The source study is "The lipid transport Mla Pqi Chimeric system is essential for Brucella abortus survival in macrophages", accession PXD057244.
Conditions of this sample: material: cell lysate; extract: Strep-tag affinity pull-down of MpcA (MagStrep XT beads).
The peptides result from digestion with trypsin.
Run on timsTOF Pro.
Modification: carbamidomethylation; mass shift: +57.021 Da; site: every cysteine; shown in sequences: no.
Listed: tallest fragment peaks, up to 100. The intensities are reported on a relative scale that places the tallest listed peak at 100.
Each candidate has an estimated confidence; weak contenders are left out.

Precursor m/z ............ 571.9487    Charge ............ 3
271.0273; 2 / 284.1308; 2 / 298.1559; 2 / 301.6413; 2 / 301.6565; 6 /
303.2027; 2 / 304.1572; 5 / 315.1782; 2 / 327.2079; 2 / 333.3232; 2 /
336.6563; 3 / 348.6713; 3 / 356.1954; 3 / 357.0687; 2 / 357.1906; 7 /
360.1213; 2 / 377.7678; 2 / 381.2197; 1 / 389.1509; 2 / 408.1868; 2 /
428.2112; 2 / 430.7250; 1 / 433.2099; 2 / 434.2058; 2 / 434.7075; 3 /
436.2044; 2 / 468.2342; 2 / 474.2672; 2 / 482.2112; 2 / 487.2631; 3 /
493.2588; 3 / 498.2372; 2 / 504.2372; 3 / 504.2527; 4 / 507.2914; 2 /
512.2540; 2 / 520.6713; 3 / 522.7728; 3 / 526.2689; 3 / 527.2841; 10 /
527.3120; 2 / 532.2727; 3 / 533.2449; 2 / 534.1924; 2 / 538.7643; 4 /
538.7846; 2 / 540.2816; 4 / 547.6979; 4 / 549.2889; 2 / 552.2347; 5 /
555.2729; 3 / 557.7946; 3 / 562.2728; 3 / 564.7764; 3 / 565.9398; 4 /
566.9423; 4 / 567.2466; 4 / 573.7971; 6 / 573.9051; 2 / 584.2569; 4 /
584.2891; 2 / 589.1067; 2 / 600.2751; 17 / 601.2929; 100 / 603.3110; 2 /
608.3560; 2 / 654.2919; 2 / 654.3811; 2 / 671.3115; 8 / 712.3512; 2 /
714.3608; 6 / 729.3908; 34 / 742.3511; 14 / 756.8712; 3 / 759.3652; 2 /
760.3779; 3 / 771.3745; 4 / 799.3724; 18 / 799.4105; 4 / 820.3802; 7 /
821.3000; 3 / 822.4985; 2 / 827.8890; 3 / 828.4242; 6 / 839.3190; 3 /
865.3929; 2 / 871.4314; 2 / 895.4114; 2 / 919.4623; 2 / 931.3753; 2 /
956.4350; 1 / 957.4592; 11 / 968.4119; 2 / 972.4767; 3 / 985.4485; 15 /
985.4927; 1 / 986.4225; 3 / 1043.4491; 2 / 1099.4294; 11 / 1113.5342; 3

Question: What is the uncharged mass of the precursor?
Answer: 1712.824 Da, i.e. (m/z − 1.00728) × 3.

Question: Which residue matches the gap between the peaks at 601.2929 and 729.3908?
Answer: The spacing of 128.0979 matches lysine (K), whose residue mass is 128.0950.

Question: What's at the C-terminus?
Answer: Arginine, R.

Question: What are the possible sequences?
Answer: RAEQDAAGWKPAEER
Confidence in the match: 0.99

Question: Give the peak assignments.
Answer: 304.1572: y(2); 356.1954: y(6)-H2O²⁺; 357.1906: b(3); 433.2099: y(3); 504.2372: y(4); 557.7946: y(10)²⁺; 565.9398: prec-H2O³⁺; 584.2569: y(5)-NH3; 600.2751: b(5); 601.2929: y(5); 654.2919: b(6)-NH3; 671.3115: b(6); 712.3512: y(6)-NH3; 729.3908: y(6); 742.3511: b(7); 771.3745: a(8); 799.3724: b(8); 957.4592: a(9); 968.4119: b(9)-NH3; 972.4767: y(8); 985.4485: b(9); 1113.5342: b(10)

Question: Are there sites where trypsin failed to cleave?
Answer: It contains 1, located after R1.